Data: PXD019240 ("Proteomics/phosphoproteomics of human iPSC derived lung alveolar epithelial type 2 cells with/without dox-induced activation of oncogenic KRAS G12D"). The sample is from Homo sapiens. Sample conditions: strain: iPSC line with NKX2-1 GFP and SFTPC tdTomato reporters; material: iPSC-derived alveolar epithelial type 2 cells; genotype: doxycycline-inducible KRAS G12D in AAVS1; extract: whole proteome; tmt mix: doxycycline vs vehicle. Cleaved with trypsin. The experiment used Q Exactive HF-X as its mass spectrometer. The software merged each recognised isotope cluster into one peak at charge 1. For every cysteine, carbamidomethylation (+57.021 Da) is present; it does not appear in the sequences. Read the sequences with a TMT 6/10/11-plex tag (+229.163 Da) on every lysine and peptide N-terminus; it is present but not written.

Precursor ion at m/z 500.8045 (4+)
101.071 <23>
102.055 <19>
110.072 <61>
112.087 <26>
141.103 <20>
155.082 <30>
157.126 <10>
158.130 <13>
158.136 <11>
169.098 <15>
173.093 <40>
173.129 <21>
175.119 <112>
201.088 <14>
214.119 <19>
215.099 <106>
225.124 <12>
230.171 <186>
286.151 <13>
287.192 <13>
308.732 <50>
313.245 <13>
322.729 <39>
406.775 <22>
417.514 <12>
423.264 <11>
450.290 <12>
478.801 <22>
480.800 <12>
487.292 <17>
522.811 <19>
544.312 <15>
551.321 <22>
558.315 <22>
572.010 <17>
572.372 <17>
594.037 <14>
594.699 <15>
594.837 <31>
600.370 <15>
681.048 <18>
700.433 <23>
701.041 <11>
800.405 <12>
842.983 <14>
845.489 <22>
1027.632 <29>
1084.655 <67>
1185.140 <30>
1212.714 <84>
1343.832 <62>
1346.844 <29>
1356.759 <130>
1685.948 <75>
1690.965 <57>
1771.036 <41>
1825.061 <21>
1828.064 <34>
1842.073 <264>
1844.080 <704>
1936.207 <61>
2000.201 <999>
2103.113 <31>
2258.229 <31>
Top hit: GKPASGAGAGAGAGKR, 99%
Modified residues: only the fixed ones; Molecular formula: C77[13C]12H153N24[15N]3O24; Calculated mass: 1999.1895 Da; Share of listed intensity explained: 47%; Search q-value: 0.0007; Protein match: U3 small nucleolar RNA-interacting protein 2 (RRP9, O43818); Location: 11-26; Protein's organism: Homo sapiens; Neutral mass: 1999.189 Da; Stretches of unproven order: P3-A4, A11-K15
Assignments: y(1) at 175.12; y(7) 2+ at 423.26; y(9) 2+ at 487.29; y(10) 2+ at 522.81; y(11) 2+ at 551.32; y(12) 2+ at 594.84; y(14) at 1356.76; y(15) 3+ at 572.01; b(1) at 287.19; b(2) 2+ at 322.73; b(4) 2+ at 406.78; b(5) 2+ at 450.29; b(6) 2+ at 478.80; b(7) at 1027.63; b(8) at 1084.66; b(10) at 1212.71; y(3)-NH3 at 572.37; y(5)-NH3 at 700.43; precursor at 2000.20; Imm-R-NH3 at 112.09; whole tag at 230.17